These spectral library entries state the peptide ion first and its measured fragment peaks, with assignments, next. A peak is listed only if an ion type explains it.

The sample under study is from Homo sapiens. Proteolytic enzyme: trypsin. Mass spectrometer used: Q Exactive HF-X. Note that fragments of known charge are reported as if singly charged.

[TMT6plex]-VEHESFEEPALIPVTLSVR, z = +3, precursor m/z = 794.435
102.055 15 Imm-E
110.072 32 Imm-H
120.081 31 Imm-F
141.103 13 internal PA-28
158.093 7 y1-17
169.098 38 internal PA
169.134 16 internal PV-28
175.119 33 y1
197.129 12 internal PV
227.103 7 internal EP
230.171 78 cleaved tag
277.119 7 internal FE
282.182 36 internal PAL
329.240 10 b1
344.194 6 y3-17
411.262 7 internal IPVT
458.283 28 b2
567.347 12 a3
575.353 11 y5
595.343 62 b3
674.422 7 y6
696.390 11 a4
724.385 61 b4
754.448 6 y7-17
771.475 100 y7
783.421 8 a5
811.417 71 b5
884.560 17 y8
930.491 22 a6
940.475 18 b6-18
958.485 19 b6
997.643 11 y9
1059.534 11 a7
1068.680 7 y10
1087.530 52 b7
1165.735 29 y11
1188.577 6 a8
1198.562 9 b8-18
1216.572 53 b8
1313.626 22 b9
1384.664 8 b10
Confidence: firm

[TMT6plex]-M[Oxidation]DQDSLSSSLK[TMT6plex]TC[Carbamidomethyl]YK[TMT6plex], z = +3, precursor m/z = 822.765
136.076 6 Imm-Y
230.171 100 cleaved tag
376.277 27 y1
428.235 25 b2-64
492.234 4 b2
539.341 9 y2
671.322 23 b4-64
699.372 11 y3
758.354 7 b5-64
800.420 17 y4
871.437 5 b6-64
1045.558 5 y14^2
1157.679 16 y5
1270.764 8 y6
1357.796 10 y7
1444.827 10 y8
1531.860 15 y9
1731.977 31 y11
1847.002 6 y12
1863.954 4 b13-64
1958.036 5 y13-17
1975.066 15 y13
Confidence: firm

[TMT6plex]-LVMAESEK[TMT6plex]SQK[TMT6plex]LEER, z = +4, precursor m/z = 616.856
102.055 2 Imm-E
112.087 2 Imm-R-17
158.093 3 y1-17
175.119 20 y1
230.171 28 cleaved tag
304.162 14 y2
315.260 4 a1
343.255 10 b1
442.324 7 b2
573.365 6 b3
644.402 4 b4
773.444 4 b5
1118.639 2 y7
1475.898 3 y8
1691.973 8 y10
1821.015 3 y11
1891.139 2 a11
1892.055 4 y12
1919.130 6 b11
2023.095 10 y13
2122.162 13 y14
2161.256 13 b13
2464.403 100 parent
Confidence: firm